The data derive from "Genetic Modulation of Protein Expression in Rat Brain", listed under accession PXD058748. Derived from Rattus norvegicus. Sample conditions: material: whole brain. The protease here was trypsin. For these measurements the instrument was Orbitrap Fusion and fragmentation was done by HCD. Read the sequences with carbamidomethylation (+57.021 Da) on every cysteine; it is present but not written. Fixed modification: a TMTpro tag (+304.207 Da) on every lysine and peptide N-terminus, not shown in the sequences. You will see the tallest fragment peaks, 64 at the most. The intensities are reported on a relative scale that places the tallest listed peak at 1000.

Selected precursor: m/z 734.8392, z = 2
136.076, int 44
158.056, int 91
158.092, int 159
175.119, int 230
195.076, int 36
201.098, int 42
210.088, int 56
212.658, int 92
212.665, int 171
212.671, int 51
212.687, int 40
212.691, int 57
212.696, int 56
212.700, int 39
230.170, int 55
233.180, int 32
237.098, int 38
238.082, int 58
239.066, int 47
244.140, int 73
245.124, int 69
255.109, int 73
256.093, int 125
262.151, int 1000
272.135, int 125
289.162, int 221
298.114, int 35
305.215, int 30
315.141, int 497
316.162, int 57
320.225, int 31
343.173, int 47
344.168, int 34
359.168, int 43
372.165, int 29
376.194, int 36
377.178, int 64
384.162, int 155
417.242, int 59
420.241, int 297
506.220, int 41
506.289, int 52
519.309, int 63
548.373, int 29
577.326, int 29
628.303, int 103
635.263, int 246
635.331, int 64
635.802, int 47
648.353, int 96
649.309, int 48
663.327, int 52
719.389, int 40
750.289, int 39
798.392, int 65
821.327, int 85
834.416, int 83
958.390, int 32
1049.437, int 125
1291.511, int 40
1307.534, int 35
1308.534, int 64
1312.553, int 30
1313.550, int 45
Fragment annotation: 175.119 (y1); 262.151 (y2); 377.178 (y3); 506.220 (y4); 635.263 (y5); 750.289 (y6); 821.327 (y7); 1049.437 (y9); 420.241 (b1); 519.309 (b2); 648.353 (b3); 719.389 (b4); 834.416 (b5); 158.092 (y1-NH3); 244.140 (y2-H2O); 245.124 (y2-NH3); 359.168 (y3-H2O); 305.215 (intact tag)
Ranked matches:
#1 DVEADEEDSR (secure, 99%)
PTMs: only the fixed ones; Error: -0.8 ppm; Backbone bonds with an ion: 9 of 9; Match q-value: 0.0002; Organism: Rattus norvegicus; Neutral mass: 1467.664 Da; Residues the ladder does not order: none